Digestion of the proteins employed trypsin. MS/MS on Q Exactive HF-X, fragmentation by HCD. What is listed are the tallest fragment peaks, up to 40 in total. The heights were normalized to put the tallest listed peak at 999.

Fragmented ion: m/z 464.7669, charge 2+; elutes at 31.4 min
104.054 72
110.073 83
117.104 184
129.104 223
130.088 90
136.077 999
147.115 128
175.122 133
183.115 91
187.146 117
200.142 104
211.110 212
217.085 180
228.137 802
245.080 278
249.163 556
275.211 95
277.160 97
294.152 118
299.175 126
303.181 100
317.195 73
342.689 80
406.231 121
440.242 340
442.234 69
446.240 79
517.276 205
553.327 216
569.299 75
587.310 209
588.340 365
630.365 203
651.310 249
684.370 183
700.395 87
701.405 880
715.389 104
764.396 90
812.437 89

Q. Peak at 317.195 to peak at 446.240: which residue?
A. That is a gap of 129.045, so it matches glutamate (E) (residue mass 129.043).

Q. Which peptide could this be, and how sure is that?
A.
  VQALAEAAR	probable, 90%

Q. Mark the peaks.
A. y1 = 175.122 | a2 = 200.142 | b2-NH3 = 211.110 | b2 = 228.137 | b3 = 299.175 | y3 = 317.195 | y7-NH3++ = 342.689 | y8-H2O++ = 406.231 | y4 = 446.240 | y5 = 517.276 | y6 = 630.365 | y7-NH3 = 684.370 | y7 = 701.405 | y8-NH3 = 812.437

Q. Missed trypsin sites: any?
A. Zero.

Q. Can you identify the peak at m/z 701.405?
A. The ion observed at m/z 701.405 is y7. It represents the last 7 residues (ALAEAAR), charge 1+.

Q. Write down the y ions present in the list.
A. y1, y3, y4, y5, y6 and y7.

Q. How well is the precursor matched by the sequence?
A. Calculated m/z: 464.7642; error: +5.9 ppm.